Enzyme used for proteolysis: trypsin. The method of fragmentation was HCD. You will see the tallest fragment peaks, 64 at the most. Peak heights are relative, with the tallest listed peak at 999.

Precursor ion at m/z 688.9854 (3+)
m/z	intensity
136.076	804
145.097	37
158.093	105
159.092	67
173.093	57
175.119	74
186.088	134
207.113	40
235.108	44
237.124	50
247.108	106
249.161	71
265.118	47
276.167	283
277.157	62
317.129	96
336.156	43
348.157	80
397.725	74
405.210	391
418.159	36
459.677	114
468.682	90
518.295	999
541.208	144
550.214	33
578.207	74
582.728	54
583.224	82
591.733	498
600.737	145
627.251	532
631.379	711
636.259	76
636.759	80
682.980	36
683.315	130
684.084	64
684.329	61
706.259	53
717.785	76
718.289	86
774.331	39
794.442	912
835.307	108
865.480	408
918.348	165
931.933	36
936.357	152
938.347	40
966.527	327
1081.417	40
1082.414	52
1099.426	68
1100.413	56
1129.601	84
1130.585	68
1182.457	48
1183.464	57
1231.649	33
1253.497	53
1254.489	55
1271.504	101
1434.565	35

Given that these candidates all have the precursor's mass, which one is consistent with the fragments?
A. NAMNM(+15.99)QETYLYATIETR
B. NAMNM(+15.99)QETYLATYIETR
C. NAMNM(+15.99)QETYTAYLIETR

Result: C, NAMNM(+15.99)QETYTAYLIETR.

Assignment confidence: 0.95
Explained peaks: immonium Y = 136.076; int TA-CO = 145.097; a2 = 158.093; int TA = 173.093; y1 = 175.119; b2 = 186.088; int AY-CO = 207.113; int AY = 235.108; int TY-CO = 237.124; int TY-H2O = 247.108; int YL-CO = 249.161; int TY = 265.118; y2 = 276.167; int YL = 277.157; b3 = 317.129; int YTA = 336.156; y6^2+ = 397.725; y3 = 405.210; y4 = 518.295; a5 = 550.214; b5 = 578.207; y5 = 631.379; prec-H2O^3+ = 682.980; prec-NH3^3+ = 683.315; b6 = 706.259; y6 = 794.442; b7 = 835.307; y7 = 865.480; b8-H2O = 918.348; b8 = 936.357; y8 = 966.527; b9-H2O = 1081.417; b9-H2O 13C = 1082.414; b9 = 1099.426; y9 = 1129.601; b10-H2O = 1182.457; b10-H2O 13C = 1183.464; b11-H2O = 1253.497; b11-NH3 = 1254.489; b11 = 1271.504; b12 = 1434.565